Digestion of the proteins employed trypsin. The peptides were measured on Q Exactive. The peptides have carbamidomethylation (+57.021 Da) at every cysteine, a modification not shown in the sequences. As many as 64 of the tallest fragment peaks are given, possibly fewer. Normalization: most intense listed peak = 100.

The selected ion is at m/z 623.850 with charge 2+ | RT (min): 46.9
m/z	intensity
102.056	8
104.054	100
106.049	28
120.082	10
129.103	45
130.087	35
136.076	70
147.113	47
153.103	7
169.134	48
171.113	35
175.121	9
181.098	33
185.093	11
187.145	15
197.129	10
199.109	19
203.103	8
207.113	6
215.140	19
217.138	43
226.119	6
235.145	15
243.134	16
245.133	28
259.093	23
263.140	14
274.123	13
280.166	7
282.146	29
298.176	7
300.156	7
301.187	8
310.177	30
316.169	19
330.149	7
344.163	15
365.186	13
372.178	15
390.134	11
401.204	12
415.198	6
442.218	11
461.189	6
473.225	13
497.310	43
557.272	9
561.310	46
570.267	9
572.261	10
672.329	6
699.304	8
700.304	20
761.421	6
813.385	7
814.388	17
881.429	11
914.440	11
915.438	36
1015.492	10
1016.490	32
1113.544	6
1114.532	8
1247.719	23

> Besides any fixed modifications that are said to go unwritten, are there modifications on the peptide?
Yes. Modification list: oxidation on M10.

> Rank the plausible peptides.
IMAAVSIPVM[Oxidation]AK
Confidence: 0.99

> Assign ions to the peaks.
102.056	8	?
104.054	100	imm(M)
106.049	28	?
120.082	10	?
129.103	45	y1-H2O
130.087	35	y1-NH3
136.076	70	?
147.113	47	y1
153.103	7	?
169.134	48	?
171.113	35	?
175.121	9	?
181.098	33	?
185.093	11	?
187.145	15	?
197.129	10	?
199.109	19	?
203.103	8	?
207.113	6	?
215.140	19	?
217.138	43	a2
226.119	6	?
235.145	15	?
243.134	16	?
245.133	28	b2
259.093	23	?
263.140	14	?
274.123	13	internal MAA
280.166	7	internal SIP-H2O
282.146	29	?
298.176	7	internal SIP
300.156	7	?
301.187	8	y3-CH4SO
310.177	30	?
316.169	19	b3
330.149	7	?
344.163	15	internal PVM[Oxidation]
365.186	13	y3
372.178	15	?
390.134	11	?
401.204	12	?
415.198	6	?
442.218	11	?
461.189	6	?
473.225	13	?
497.310	43	y5-CH4SO
557.272	9	?
561.310	46	y5
570.267	9	?
572.261	10	?
672.329	6	?
699.304	8	?
700.304	20	?
761.421	6	y7
813.385	7	?
814.388	17	?
881.429	11	?
914.440	11	?
915.438	36	?
1015.492	10	?
1016.490	32	?
1113.544	6	?
1114.532	8	?
1247.719	23	?

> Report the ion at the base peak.
m/z 104.054 is identified as imm(M), representing the immonium ion of methionine.

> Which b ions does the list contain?
b2 and b3.

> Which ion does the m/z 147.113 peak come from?
For m/z 147.113, the assignment is y1: the last residue (K), charge 1+.